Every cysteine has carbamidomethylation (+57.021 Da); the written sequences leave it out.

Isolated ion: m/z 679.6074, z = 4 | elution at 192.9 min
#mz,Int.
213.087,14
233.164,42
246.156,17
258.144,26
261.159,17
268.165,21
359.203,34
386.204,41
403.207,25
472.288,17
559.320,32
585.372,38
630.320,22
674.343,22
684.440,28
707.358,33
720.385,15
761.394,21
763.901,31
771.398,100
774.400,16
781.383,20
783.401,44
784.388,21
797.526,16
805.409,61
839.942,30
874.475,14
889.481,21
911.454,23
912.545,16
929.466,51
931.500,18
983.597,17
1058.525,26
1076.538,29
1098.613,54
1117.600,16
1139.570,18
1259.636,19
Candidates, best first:
- LPEHIGVQGNVDPGLLFGTPDAIEAR | probable
PTMs: none | Molecular formula: C121H191N33O38 | Calculated monoisotopic mass: 2714.4028 Da | Precursor mass error: -0.8 ppm | Explained intensity: 52% | Backbone bonds with an ion: 11 of 25 | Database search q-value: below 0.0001 | Neutral mass: 2714.400 Da
Fragment matches: 771.398 [y7]; 929.466 [y9]; 233.164 [int LF-CO]; 386.204 [y7++]; 707.358 [b14++]; 559.320 [y5]; 763.901 [b15++]; 1076.538 [y10]; 1058.525 [y10-H2O]; 911.454 [y9-H2O]; 630.320 [b12++]; 674.343 [y6]; 268.165 [int PGL]; 1259.636 [b12]; 931.500 [b9]; 246.156 [y2]; 261.159 [int LF]; 720.385 [y14-NH3++]; 213.087 [int DP]; 874.475 [b8]

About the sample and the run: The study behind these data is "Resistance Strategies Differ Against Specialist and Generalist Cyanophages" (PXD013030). Conditions of this sample: organism: Synechococcus; treatment: cyanophage infection. Proteins were proteolysed with trypsin. Fragmentation: HCD; instrument: Q Exactive.